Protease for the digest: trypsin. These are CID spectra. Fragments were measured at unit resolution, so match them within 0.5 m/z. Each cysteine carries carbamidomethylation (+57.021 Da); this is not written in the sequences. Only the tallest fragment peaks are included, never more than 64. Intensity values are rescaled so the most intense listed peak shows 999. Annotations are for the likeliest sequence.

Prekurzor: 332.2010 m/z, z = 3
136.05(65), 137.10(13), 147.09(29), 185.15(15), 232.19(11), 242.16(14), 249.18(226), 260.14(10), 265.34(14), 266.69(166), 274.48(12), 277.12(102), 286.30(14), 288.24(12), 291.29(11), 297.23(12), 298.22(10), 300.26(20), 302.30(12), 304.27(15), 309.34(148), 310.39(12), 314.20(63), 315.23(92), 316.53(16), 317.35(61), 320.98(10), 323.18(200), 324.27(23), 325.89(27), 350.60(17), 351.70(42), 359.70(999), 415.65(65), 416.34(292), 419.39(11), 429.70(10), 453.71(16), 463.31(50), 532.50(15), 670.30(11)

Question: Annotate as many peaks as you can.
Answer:
  249.18 a2
  266.69 y4^2
  277.12 b2
  315.23 y5-H2O^2
  359.70 y6^2
  416.34 y7^2
  463.31 b4

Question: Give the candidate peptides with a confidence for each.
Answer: YIADIQK(+8)K(+8) [0.99]

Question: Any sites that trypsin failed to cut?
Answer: There are none.

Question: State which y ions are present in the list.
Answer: y4, y6 and y7.

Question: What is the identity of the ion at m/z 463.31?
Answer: m/z 463.31 represents b4, namely the first 4 residues (YIAD), charge 1+.